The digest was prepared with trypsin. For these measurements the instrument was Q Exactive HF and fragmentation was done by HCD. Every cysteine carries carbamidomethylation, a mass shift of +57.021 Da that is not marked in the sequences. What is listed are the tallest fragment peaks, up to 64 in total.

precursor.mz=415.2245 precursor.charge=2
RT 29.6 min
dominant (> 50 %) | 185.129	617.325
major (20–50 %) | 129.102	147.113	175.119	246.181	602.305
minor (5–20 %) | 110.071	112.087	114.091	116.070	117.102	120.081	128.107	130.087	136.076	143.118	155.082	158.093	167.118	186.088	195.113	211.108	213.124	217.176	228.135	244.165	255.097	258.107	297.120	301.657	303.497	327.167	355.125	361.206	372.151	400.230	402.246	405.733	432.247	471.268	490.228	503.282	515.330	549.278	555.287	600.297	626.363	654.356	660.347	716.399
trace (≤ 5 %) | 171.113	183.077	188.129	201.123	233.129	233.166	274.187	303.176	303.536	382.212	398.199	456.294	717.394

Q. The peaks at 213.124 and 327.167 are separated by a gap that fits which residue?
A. Gap of 114.043 observed, consistent with residue mass 114.043 for asparagine (N).

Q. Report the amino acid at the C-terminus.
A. Lysine, i.e. K.

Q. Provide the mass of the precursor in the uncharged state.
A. The m/z less the proton mass (1.00728), all multiplied by 2, is 828.434 Da.

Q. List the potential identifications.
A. [Acetyl]-AVNAADVK
Match confidence: confident, 99%

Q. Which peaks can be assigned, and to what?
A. 147.113 (y1) | 246.181 (y2) | 361.206 (y3) | 432.247 (y4) | 503.282 (y5) | 617.325 (y6) | 716.399 (y7) | 213.124 (b2) | 327.167 (b3) | 398.199 (b4) | 129.102 (y1-H2O) | 130.087 (y1-NH3) | 600.297 (y6-NH3) | 195.113 (b2-H2O) | 185.129 (a2) | 158.093 (int(NA-CO)) | 186.088 (int(NA)) | 258.107 (int(AAD)) | 372.151 (int(NAAD))

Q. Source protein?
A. Response regulator receiver domain-containing protein (DFP98_13461, A0A3D9I9J5, Cohnella phaseoli), residues 353 to 360 (shared; other genes: 1).

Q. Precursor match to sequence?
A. The theoretical m/z is 415.2243, which gives an error of +0.4 ppm.